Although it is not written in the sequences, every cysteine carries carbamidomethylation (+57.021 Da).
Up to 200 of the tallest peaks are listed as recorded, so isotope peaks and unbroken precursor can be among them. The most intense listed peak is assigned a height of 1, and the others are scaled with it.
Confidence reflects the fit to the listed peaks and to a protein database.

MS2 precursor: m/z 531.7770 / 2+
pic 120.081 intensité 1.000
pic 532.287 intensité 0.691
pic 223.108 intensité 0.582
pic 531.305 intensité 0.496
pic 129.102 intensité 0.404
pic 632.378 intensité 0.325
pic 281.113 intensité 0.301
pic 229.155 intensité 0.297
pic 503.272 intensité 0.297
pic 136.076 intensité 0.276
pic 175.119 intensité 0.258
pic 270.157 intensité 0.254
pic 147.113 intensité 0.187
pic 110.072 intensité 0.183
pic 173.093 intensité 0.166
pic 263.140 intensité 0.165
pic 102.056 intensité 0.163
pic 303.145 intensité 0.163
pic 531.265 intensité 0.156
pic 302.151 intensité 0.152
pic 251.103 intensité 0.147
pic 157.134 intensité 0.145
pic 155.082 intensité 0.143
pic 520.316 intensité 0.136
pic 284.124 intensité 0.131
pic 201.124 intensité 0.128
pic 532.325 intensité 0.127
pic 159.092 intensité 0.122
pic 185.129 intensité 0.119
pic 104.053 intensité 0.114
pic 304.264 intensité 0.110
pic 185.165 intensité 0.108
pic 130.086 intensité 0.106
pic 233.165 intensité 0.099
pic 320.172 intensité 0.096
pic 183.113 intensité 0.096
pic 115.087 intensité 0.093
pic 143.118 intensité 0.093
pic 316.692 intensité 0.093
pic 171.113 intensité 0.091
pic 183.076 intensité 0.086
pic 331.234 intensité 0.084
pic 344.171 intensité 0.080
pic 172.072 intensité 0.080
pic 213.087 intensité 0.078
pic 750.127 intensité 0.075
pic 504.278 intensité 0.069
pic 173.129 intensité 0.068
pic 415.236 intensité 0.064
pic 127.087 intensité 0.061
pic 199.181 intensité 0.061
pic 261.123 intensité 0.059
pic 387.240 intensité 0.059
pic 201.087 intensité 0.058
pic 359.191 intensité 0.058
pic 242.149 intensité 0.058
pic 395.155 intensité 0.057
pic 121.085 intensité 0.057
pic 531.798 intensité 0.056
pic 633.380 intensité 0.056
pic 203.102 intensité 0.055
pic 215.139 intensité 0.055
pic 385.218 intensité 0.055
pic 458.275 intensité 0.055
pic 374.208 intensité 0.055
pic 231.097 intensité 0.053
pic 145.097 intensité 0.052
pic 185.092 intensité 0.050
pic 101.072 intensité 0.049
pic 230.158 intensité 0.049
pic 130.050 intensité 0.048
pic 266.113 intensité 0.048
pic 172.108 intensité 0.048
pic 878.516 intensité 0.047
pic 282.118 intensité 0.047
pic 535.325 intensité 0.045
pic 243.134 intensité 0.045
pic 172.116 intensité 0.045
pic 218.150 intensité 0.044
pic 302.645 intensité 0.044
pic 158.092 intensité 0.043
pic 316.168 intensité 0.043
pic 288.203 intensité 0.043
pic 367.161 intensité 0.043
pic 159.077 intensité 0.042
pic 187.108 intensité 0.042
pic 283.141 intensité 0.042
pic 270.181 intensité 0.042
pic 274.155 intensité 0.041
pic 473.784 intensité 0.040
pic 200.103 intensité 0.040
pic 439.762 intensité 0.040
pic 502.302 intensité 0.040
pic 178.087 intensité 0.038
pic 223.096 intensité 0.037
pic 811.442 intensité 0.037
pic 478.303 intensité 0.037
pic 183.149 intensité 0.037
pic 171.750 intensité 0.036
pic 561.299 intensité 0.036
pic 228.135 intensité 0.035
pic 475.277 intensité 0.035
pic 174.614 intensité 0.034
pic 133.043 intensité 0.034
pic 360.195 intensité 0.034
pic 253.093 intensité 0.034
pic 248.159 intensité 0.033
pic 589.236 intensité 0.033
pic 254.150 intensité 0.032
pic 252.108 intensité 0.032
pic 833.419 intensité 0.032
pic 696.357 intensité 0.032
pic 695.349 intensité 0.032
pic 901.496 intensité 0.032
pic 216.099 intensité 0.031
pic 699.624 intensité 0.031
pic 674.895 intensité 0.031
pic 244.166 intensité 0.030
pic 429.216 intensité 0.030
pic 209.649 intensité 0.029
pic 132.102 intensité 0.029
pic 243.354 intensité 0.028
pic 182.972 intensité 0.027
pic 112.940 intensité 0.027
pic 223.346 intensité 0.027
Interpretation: EATEPGFLAK
Confidence in the match: 0.99
Next best: -
Chemical formula: C48H75N11O16
Mass error: +0.1 ppm
Backbone bonds with an ion: 7 of 9
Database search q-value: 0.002
Peaks accounted for:
a1	102.056
imm. F	120.081
imm. F M+1	121.085
y1-H2O	129.102
y1-NH3	130.086
y1	147.113
a2	173.093
b2-H2O	183.076
b2	201.087
y2-NH3	201.124
y2	218.150
b3-H2O	284.124
internal PGF	302.151
y6^2	316.692
y3	331.234
internal PGFL	415.236
y4	478.303
y5	535.325
y6	632.378
y6 M+1	633.380

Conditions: The specimen is from Macrostomum lignano. Conditions of this sample: strain: DV1. Digestion was done with trypsin. MS instrument: Q Exactive | fragmentation: HCD.